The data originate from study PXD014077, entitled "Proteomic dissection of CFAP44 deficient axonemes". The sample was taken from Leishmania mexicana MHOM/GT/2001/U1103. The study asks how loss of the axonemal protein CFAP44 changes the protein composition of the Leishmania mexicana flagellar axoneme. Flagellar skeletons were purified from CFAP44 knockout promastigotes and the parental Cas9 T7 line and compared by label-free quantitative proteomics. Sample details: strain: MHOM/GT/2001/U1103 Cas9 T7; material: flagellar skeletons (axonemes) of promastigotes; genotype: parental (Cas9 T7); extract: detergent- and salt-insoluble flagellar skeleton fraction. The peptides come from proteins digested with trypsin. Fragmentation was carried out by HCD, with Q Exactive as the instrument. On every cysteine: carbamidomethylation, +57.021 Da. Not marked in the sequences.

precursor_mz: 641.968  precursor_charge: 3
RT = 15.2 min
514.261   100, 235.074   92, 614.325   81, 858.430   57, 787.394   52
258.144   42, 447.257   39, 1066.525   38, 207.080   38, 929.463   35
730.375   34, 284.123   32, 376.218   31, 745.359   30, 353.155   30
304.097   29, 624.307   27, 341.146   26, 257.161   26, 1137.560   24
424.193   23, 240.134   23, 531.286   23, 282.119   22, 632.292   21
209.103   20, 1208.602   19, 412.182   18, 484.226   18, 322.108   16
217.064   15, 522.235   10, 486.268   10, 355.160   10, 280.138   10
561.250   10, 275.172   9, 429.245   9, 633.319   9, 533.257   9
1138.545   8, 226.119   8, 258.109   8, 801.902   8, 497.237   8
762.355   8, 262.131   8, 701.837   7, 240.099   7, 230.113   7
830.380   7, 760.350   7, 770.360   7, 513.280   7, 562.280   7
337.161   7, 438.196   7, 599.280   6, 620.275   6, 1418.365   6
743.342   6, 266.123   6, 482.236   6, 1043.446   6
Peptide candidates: {"M(+15.99)SSISGHAAHAAGPADATQK": "99%"}
PTMs: oxidation on M1 | Monoisotopic mass: 1922.8905 Da | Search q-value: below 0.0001 | Protein match: Phosphodiesterase (LMXM_15_1480, E9AQE4) | Species: Leishmania mexicana
Identified fragments: 235.074 (b2); 858.430 (y9); 787.394 (y8); 258.144 (y2-17); 447.257 (y4); 1066.525 (y11); 207.080 (a2); 929.463 (y10); 730.375 (y7); 284.123 (internal-PAD); 376.218 (y3); 745.359 (y16^2+); 353.155 (internal-SGHA); 304.097 (b3-18); 341.146 (internal-GPAD); 257.161 (y2-18); 1137.560 (y12); 282.119 (internal-SGH); 209.103 (internal-HA); 1208.602 (y13); 322.108 (b3); 217.064 (b2-18); 355.160 (internal-PADA); 280.138 (internal-HAA); 275.172 (y2); 429.245 (y4-18); 633.319 (y6); 226.119 (internal-AGP); 258.109 (b3-64); 801.902 (y17^2+); 701.837 (y15^2+); 230.113 (internal-TQ); 770.360 (y8-17); 562.280 (y5); 337.161 (internal-GHAA); 266.123 (internal-GHA)